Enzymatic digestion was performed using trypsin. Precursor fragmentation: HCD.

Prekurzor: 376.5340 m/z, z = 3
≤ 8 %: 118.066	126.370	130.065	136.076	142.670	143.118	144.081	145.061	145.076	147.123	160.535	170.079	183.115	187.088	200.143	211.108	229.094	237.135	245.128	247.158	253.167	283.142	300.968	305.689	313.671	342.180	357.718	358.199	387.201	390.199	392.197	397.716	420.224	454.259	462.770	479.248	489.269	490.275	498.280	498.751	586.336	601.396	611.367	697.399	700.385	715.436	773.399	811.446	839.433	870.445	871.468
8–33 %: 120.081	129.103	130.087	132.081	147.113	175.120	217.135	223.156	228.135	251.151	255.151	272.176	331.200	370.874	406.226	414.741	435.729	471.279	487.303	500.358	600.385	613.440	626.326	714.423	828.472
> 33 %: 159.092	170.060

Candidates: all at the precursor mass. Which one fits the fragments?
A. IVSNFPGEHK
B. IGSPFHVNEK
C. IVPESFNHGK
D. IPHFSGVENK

It's B: IGSPFHVNEK.

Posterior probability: 99%
Labelled peaks:
y1	147.113
y3	390.199
y4	489.269
y5	626.326
y5++	313.671
y6	773.399
y6++	387.201
y7	870.445
y7++	435.729
y8++	479.248
y1-H2O	129.103
y1-NH3	130.087
y3-NH3++	187.088
y9-H2O++	498.751
a2	143.118
imm F	120.081